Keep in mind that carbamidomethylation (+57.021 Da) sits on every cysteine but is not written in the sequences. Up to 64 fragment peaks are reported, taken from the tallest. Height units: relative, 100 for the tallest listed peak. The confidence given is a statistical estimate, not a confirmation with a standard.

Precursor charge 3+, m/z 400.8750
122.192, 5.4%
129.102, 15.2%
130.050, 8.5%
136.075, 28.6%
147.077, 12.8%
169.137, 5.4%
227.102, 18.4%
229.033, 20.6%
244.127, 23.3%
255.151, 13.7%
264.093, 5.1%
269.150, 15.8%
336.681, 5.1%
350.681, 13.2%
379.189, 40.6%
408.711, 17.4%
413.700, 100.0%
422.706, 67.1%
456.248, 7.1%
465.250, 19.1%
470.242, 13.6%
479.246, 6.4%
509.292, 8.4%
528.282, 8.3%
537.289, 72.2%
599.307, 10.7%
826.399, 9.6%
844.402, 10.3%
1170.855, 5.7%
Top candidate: ARTAHYGSLPQ
Certainty: 0.99
Modified residues: none | Calculated monoisotopic mass: 1199.6047 Da | Error: -1.3 ppm | Share of listed intensity explained: 76% | Source protein: Myelin basic protein (MBP, P02686) | Protein's organism: Homo sapiens | Observed mass: 1199.603 Da
Fragment matches: 147.077 = y1; 244.127 = y2; 537.289 = b5; 269.150 = b5++; 350.681 = b6++; 379.189 = b7++; 844.402 = b8; 422.706 = b8++; 479.246 = b9++; 130.050 = y1-NH3; 227.102 = y2-NH3; 826.399 = b8-H2O; 413.700 = b8-H2O++; 470.242 = b9-H2O++; 509.292 = a5; 136.075 = imm Y

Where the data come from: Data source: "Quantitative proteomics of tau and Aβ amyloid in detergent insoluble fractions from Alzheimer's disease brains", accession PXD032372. The biological source of the sample is Homo sapiens. The protease here was Lys-N. The instrument was Orbitrap Eclipse, and the fragmentation method was HCD.